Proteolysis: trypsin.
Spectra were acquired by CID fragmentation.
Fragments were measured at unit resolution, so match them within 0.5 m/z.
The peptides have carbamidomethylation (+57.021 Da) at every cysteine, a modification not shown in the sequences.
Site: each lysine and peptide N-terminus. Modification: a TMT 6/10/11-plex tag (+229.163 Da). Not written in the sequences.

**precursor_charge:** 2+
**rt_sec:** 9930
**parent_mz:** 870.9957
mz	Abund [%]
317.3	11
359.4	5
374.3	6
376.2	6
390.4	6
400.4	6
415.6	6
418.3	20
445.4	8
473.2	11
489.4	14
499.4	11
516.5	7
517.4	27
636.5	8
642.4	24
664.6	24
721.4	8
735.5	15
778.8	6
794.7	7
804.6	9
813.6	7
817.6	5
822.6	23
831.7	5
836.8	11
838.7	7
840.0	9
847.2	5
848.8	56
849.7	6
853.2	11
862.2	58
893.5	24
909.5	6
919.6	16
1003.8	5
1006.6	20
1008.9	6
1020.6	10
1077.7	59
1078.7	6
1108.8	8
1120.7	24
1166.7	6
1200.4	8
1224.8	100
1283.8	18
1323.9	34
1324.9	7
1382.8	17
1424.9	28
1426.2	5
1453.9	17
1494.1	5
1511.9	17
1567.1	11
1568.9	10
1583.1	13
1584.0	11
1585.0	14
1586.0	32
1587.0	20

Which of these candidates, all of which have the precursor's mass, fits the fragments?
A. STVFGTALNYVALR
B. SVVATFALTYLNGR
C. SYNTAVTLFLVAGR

STVFGTALNYVALR, labeled A. Matching b and y ions: 22 for A, 5 for B and 3 for C.

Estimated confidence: very high, 99%
Explained peaks: 359.4 is y3; 735.5 is y6; 848.8 is y7; 919.6 is y8; 1020.6 is y9; 1077.7 is y10; 1224.8 is y11; 1323.9 is y12; 1424.9 is y13; 317.3 is b1; 418.3 is b2; 517.4 is b3; 664.6 is b4; 721.4 is b5; 822.6 is b6; 893.5 is b7; 1006.6 is b8; 1120.7 is b9; 1283.8 is b10; 1382.8 is b11; 1453.9 is b12; 1567.1 is b13; 831.7 is y7-17; 1003.8 is y9-17; 400.4 is b2-18; 499.4 is b3-18; 804.6 is b6-18; 390.4 is a2; 489.4 is a3; 636.5 is a4; 794.7 is a6; 862.2 is p-18(2+); 849.7 is y7 isotope; 1078.7 is y10 isotope; 1324.9 is y12 isotope